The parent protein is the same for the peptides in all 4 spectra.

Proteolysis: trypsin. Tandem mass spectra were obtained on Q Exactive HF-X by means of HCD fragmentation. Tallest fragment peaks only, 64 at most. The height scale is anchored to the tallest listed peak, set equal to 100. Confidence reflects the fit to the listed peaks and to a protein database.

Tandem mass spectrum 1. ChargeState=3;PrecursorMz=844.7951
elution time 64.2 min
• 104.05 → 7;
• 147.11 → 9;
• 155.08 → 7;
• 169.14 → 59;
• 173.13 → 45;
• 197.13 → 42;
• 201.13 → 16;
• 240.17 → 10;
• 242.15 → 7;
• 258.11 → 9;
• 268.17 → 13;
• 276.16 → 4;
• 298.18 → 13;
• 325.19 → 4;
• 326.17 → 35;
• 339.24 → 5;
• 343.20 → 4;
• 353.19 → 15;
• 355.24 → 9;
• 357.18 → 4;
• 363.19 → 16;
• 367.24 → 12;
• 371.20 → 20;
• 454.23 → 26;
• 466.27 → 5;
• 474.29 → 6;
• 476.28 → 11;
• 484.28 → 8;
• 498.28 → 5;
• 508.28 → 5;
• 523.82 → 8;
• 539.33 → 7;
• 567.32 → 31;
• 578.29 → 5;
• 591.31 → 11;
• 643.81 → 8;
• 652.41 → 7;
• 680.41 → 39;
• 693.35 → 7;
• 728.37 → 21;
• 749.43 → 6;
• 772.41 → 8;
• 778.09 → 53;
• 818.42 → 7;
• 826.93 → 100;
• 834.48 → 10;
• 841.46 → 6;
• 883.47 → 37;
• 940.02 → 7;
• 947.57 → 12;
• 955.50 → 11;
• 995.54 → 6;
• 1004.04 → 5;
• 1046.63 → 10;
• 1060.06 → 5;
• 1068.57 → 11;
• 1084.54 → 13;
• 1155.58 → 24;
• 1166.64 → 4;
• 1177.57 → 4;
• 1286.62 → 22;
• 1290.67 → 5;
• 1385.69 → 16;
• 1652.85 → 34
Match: SLPVEQLLPGIVMAENIHDISEK (secure, 99%)
Peak annotations: 104.05 (immonium M) | 147.11 (y_1) | 155.08 (internal-PG) | 169.14 (internal-PV-CO) | 173.13 (a_2) | 197.13 (internal-PV) | 201.13 (b_2) | 242.15 (internal-QL) | 258.11 (internal-EQ) | 268.17 (internal-LPG) | 276.16 (y_2) | 298.18 (b_3) | 326.17 (internal-PVE) | 353.19 (internal-EQL-H2O) | 355.24 (internal-QLL) | 357.18 (internal-VEQ) | 363.19 (y_3) | 367.24 (internal-PGIV) | 371.20 (internal-EQL) | 454.23 (internal-PVEQ) | 476.28 (y_4) | 484.28 (internal-EQLL) | 498.28 (internal-PGIVM) | 508.28 (b_5-H2O) | 567.32 (internal-PVEQL) | 578.29 (y_10++) | 591.31 (y_5) | 643.81 (y_11++) | 680.41 (internal-PVEQLL) | 693.35 (y_12++) | 728.37 (y_6) | 749.43 (b_7-H2O) | 778.09 (y_21+++) | 818.42 (y_15-NH3++) | 826.93 (y_15++) | 841.46 (y_7) | 883.47 (y_16++) | 940.02 (y_17++) | 955.50 (y_8) | 995.54 (y_18-NH3++) | 1004.04 (y_18++) | 1060.06 (y_19-NH3++) | 1068.57 (y_19++) | 1084.54 (y_9) | 1155.58 (y_10) | 1166.64 (y_21++) | 1286.62 (y_11) | 1385.69 (y_12) | 1652.85 (y_15)

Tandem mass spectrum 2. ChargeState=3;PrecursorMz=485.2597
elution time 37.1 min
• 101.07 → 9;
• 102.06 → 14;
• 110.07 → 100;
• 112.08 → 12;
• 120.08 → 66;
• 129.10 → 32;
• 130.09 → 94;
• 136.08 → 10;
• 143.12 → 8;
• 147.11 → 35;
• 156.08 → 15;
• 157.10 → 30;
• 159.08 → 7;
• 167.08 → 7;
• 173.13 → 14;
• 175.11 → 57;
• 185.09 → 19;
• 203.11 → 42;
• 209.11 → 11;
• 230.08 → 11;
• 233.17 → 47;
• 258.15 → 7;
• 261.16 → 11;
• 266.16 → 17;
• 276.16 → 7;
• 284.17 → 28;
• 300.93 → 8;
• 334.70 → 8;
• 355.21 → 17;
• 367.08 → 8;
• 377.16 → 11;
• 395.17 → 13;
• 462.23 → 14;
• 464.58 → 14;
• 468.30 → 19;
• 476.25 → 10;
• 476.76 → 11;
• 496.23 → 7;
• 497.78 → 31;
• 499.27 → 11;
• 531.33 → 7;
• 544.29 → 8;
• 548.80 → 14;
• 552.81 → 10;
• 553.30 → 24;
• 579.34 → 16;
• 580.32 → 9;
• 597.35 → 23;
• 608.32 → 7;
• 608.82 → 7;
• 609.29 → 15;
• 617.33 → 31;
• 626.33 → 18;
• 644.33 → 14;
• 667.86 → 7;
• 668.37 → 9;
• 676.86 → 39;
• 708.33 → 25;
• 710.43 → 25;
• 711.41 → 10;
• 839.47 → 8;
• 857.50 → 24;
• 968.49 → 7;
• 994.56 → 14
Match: TTEQHFLEIAHK (secure, 99%)
Peak annotations: 101.07 (immonium Q) | 102.06 (immonium E) | 110.07 (immonium H) | 120.08 (immonium F) | 129.10 (y_1-H2O) | 130.09 (y_1-NH3) | 147.11 (y_1) | 175.11 (a_2) | 185.09 (b_2-H2O) | 203.11 (b_2) | 209.11 (internal-AH) | 233.17 (internal-FL-CO) | 261.16 (internal-FL) | 266.16 (y_2-H2O) | 284.17 (y_2) | 355.21 (y_3) | 377.16 (internal-EQH-H2O) | 395.17 (internal-EQH) | 468.30 (y_4) | 497.78 (y_8++) | 552.81 (y_9-H2O++) | 553.30 (y_9-NH3++) | 579.34 (y_5-H2O) | 617.33 (y_10-H2O++) | 626.33 (y_10++) | 667.86 (y_11-H2O++) | 676.86 (y_11++) | 710.43 (y_6) | 857.50 (y_7) | 994.56 (y_8)

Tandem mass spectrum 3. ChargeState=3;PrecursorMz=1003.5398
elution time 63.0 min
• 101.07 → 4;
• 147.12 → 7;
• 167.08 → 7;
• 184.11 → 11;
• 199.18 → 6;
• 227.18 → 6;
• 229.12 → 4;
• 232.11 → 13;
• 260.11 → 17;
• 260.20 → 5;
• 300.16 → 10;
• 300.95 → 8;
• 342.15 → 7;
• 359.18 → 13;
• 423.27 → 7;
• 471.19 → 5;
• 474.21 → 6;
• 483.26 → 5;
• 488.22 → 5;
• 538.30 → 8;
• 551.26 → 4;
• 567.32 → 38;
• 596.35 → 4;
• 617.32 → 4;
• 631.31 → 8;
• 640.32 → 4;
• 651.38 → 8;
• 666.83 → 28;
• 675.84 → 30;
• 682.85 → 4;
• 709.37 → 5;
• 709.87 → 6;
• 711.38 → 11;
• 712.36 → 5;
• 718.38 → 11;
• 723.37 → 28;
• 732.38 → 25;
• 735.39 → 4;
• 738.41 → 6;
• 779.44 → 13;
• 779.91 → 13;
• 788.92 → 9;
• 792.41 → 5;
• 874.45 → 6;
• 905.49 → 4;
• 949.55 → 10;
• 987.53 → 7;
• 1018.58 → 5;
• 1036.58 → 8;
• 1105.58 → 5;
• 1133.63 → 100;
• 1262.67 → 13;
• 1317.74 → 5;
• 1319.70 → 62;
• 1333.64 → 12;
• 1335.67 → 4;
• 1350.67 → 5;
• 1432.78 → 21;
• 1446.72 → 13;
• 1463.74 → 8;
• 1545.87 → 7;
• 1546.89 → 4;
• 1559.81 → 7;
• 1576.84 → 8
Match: QMVEAGLANHIDALLIGEPSGIQLDYIK (secure, 99%)
Peak annotations: 101.07 (a_1) | 147.12 (y_1) | 199.18 (internal-LL-CO) | 227.18 (internal-LL) | 229.12 (internal-VE) | 232.11 (a_2) | 260.11 (b_2) | 260.20 (y_2) | 300.16 (internal-VEA) | 342.15 (b_3-NH3) | 359.18 (b_3) | 423.27 (y_3) | 471.19 (b_4-NH3) | 483.26 (internal-PSGIQ) | 488.22 (b_4) | 538.30 (y_4) | 567.32 (y_10++) | 631.31 (b_12-H2O++) | 640.32 (b_12++) | 651.38 (y_5) | 666.83 (b_13-H2O++) | 675.84 (b_13++) | 723.37 (b_14-H2O++) | 732.38 (b_14++) | 779.44 (y_6) | 779.91 (b_15-H2O++) | 788.92 (b_15++) | 949.55 (y_8) | 1018.58 (y_9-H2O) | 1036.58 (y_9) | 1133.63 (y_10) | 1262.67 (y_11) | 1319.70 (y_12) | 1333.64 (b_13-NH3) | 1350.67 (b_13) | 1432.78 (y_13) | 1446.72 (b_14-NH3) | 1463.74 (b_14) | 1545.87 (y_14) | 1559.81 (b_15-NH3) | 1576.84 (b_15)

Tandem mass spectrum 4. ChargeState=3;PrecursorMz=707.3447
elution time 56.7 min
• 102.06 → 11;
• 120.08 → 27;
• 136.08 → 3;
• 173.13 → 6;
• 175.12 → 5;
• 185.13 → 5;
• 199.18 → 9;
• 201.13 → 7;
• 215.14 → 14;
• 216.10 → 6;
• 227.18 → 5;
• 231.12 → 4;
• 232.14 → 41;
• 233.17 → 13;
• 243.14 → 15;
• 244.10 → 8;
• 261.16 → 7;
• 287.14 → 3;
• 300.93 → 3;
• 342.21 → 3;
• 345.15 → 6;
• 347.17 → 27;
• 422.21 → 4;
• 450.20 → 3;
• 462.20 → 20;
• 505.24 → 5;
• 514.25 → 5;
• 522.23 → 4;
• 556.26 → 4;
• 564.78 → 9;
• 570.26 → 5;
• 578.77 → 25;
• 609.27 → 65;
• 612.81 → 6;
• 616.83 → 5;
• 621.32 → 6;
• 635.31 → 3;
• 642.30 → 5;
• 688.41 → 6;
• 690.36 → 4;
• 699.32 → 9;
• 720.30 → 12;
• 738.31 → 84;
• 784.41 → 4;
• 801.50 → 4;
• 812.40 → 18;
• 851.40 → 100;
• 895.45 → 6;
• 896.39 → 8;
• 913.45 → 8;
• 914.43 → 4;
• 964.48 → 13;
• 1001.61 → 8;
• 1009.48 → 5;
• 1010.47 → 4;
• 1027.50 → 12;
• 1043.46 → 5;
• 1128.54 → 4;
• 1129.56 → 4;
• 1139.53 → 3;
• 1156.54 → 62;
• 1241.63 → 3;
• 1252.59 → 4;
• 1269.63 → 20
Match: LFDEHGITNEIIEFDDGR (secure, 99%)
Peak annotations: 102.06 (immonium E) | 120.08 (immonium F) | 175.12 (y_1) | 199.18 (internal-II-CO) | 215.14 (internal-IT) | 216.10 (internal-TN) | 227.18 (internal-II) | 232.14 (y_2) | 233.17 (a_2) | 243.14 (internal-EI) | 244.10 (internal-NE) | 261.16 (b_2) | 345.15 (internal-TNE) | 347.17 (y_3) | 462.20 (y_4) | 505.24 (b_9-H2O++) | 514.25 (b_9++) | 570.26 (b_10-NH3++) | 578.77 (b_10++) | 609.27 (y_5) | 642.30 (b_5) | 699.32 (b_6) | 720.30 (y_6-H2O) | 738.31 (y_6) | 784.41 (a_7) | 812.40 (b_7) | 851.40 (y_7) | 895.45 (b_8-H2O) | 913.45 (b_8) | 964.48 (y_8) | 1009.48 (b_9-H2O) | 1010.47 (b_9-NH3) | 1027.50 (b_9) | 1128.54 (a_10) | 1156.54 (b_10) | 1241.63 (a_11) | 1252.59 (b_11-NH3) | 1269.63 (b_11)

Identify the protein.
ArgE/DapE family deacylase (KII88_01210, A0AB35FXL8, Leuconostoc gelidum).

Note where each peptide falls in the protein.
LFDEHGITNEIIEFDDGR (31-48), QMVEAGLANHIDALLIGEPSGIQLDYIK (144-171), SLPVEQLLPGIVMAENIHDISEK (172-194), TTEQHFLEIAHK (197-208).

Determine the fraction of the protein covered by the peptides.
Of the 414 residues in the protein, the peptides cover 81, or 20%.